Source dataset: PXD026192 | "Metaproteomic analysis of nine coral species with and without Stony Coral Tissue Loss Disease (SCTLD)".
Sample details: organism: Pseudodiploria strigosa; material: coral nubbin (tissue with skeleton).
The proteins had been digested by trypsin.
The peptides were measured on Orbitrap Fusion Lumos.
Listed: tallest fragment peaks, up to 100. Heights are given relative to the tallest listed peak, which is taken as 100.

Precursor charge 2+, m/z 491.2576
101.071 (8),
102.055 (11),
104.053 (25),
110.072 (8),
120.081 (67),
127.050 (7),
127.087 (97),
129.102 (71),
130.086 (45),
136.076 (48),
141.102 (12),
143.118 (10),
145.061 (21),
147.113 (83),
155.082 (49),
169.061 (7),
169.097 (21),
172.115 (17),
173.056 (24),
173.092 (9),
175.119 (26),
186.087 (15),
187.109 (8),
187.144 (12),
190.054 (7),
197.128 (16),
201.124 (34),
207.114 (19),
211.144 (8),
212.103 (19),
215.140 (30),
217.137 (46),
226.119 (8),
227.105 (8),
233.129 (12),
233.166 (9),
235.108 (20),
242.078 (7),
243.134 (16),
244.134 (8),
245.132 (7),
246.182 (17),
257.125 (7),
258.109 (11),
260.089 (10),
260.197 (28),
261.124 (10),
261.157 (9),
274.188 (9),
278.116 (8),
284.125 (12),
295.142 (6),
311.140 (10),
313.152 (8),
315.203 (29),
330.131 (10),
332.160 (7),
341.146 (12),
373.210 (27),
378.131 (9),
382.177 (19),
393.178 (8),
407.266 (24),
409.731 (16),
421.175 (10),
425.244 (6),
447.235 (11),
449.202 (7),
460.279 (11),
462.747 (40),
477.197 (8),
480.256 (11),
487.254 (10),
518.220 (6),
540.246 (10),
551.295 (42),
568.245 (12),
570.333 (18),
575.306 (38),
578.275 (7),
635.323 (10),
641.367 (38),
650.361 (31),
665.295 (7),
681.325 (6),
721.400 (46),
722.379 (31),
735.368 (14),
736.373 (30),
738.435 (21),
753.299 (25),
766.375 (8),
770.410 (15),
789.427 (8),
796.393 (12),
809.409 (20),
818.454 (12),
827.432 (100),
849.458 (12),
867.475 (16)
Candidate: GPGEAYFIK
Conf.: confident
Mods: none
Elemental formula: C47H68N10O13
Monoisotopic mass: 980.4967 Da
Matched intensity: 42%
Backbone bonds with an ion: 8 of 8
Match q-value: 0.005
Observed mass: 980.501 Da
Order taken from the database: none
Annotation: y1 at 147.113, y2 at 260.197, y3 at 407.266, y4 at 570.333, y5 at 641.367, y6 at 770.410, y7 at 827.432, y8++ at 462.747, b2 at 155.082, b3 at 212.103, b4 at 341.146, y1-H2O at 129.102, y1-NH3 at 130.086, a2 at 127.087, a4 at 313.152, internal GEA at 258.109, internal PGE at 284.125, internal AYF at 382.177, internal GEAY at 421.175, internal PGEAYF at 665.295, imm E at 102.055, imm F at 120.081, imm Y at 136.076